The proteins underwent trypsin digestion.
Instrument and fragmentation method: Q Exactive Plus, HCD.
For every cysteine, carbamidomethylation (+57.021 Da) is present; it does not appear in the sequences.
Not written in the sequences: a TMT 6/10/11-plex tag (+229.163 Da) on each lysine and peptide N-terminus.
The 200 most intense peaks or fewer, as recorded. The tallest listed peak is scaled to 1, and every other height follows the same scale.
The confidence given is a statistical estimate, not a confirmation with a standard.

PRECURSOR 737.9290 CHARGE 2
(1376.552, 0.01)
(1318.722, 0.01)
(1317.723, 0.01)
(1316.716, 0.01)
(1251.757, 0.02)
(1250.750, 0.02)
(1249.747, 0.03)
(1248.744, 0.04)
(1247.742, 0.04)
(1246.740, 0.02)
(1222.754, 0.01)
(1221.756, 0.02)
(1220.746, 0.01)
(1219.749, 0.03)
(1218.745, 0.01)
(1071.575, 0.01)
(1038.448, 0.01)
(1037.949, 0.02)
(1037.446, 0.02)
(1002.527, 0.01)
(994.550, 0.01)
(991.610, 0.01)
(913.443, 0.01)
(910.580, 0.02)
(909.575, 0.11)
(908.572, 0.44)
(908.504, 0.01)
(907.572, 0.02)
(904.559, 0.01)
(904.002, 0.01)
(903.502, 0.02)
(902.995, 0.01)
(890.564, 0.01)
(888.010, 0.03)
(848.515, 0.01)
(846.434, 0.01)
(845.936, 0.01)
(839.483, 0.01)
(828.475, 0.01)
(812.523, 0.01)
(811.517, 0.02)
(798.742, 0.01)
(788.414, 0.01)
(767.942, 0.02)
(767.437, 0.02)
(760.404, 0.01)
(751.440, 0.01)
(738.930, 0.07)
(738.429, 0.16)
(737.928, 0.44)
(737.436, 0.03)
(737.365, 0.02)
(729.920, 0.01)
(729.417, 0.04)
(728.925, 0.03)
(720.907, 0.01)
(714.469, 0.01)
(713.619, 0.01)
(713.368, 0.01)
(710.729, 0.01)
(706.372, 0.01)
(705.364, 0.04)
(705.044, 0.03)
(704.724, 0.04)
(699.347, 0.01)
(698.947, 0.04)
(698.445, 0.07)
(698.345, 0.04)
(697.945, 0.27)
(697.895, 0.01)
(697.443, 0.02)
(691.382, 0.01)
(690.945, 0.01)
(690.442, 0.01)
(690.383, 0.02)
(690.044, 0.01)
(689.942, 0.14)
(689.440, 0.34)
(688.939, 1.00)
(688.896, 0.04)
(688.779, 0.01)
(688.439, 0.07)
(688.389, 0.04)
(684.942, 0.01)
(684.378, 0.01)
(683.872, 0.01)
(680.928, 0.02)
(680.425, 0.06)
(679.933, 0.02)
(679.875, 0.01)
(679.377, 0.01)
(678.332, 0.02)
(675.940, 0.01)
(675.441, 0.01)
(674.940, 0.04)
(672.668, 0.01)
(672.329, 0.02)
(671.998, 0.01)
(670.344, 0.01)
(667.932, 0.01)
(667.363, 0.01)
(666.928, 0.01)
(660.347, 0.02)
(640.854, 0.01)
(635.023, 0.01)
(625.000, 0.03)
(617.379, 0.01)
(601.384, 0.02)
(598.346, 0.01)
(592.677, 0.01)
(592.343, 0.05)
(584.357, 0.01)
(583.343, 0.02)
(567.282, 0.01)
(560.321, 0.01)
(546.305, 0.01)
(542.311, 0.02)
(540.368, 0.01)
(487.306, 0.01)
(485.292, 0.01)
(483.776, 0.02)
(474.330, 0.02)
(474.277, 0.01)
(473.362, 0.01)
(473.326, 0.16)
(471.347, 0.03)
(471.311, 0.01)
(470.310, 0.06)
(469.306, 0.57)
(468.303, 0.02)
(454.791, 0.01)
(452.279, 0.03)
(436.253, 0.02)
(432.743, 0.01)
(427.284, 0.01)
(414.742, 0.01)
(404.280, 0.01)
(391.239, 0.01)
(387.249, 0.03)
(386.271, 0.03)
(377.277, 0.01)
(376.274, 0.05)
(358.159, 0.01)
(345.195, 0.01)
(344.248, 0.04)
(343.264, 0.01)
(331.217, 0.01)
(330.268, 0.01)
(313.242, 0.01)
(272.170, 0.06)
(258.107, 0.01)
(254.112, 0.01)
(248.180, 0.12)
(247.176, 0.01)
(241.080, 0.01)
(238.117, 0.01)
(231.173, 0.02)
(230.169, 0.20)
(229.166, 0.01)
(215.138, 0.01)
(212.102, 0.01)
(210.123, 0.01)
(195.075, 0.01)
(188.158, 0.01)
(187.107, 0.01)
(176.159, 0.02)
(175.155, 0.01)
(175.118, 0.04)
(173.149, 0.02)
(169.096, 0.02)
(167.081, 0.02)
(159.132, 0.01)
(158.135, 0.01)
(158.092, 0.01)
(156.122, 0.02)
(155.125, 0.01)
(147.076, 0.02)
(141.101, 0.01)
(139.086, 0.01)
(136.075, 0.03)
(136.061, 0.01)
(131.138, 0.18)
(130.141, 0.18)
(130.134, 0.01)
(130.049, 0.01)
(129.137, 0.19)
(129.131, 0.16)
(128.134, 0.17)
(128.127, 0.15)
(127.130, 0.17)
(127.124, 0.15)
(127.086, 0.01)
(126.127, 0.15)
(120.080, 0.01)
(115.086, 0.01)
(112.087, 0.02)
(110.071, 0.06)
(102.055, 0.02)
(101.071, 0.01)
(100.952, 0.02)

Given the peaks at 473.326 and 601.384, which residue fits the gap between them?
For a gap of 128.058, the match is glutamine (Q), with residue mass 128.059.

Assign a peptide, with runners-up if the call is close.
RT(+79.97)PPLQPK
Reliability: 98%

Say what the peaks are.
101.071 → Q immonium
112.087 → R-NH3 immonium
126.127 → tag reporter
127.124 → tag reporter
127.130 → tag reporter
128.127 → tag reporter
128.134 → tag reporter
129.131 → tag reporter
129.137 → tag reporter
130.134 → tag reporter
130.141 → tag reporter
131.138 → tag reporter
230.169 → intact tag
231.173 → intact tag M+1
376.274 → y1
377.277 → y1 M+1
386.271 → b1
436.253 → int PPLQ
454.791 → y6^2
469.306 → b2-H3PO4
470.310 → b2-H3PO4 M+1
471.311 → b2-H3PO4 M+2
473.326 → y2
474.330 → y2 M+1
567.282 → b2
584.357 → y3-NH3
601.384 → y3
688.939 → parent-H3PO4^2
689.440 → parent-H3PO4^2 M+1
689.942 → parent-H3PO4^2 M+2
690.442 → parent-H3PO4^2 M+3
697.443 → y4-NH3
714.469 → y4
728.925 → parent-H2O^2
729.417 → parent-NH3^2
729.920 → parent-NH3^2 M+1
737.928 → parent^2
738.429 → parent^2 M+1
738.930 → parent^2 M+2
811.517 → y5
812.523 → y5 M+1
904.559 → b6-H3PO4
908.572 → y6
909.575 → y6 M+1
910.580 → y6 M+2
991.610 → y7-H3PO4
1002.527 → b6
1071.575 → y7-H2O

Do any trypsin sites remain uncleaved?
1; cleavage was missed after R1.